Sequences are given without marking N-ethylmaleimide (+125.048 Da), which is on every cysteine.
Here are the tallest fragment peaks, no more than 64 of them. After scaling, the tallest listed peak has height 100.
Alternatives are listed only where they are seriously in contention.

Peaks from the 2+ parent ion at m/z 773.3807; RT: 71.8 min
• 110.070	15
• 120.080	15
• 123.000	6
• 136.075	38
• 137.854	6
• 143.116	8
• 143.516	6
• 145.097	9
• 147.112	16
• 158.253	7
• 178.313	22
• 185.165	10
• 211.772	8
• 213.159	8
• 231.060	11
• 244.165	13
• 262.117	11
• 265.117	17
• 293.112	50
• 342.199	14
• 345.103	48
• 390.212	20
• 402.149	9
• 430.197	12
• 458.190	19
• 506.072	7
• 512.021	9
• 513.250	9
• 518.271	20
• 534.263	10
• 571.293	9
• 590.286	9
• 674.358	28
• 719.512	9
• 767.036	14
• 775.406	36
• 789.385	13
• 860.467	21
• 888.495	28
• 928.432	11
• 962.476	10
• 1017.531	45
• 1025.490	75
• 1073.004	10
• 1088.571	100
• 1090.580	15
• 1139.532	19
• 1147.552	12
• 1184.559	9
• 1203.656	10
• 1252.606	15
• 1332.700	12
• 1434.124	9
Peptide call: DDNIAELTGVQWGK
Probability: 99%
PTMs: none | Chemical formula: C67H104N18O24 | Precursor error: -0.2 ppm | Cleavages seen: 10 of 13 | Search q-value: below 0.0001
Peak assignments:
* 147.112 = y1
* 231.060 = b2
* 345.103 = b3
* 390.212 = y3
* 458.190 = b4
* 518.271 = y4
* 674.358 = y6
* 775.406 = y7
* 888.495 = y8
* 1017.531 = y9
* 1088.571 = y10
* 1139.532 = b11-NH3

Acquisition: The study covers Yarrowia lipolytica and Rhodotorula toruloides. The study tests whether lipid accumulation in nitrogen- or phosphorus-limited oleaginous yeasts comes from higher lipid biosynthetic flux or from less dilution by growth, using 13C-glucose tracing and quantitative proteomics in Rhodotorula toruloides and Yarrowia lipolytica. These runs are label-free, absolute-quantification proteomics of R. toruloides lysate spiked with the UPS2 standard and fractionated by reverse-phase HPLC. Conditions of this sample: strain: IFO0880; material: cells; method: label-free data-dependent acquisition, Orbitrap Fusion Lumos. The peptides come from proteins digested with trypsin. Note that fragmentation was by HCD.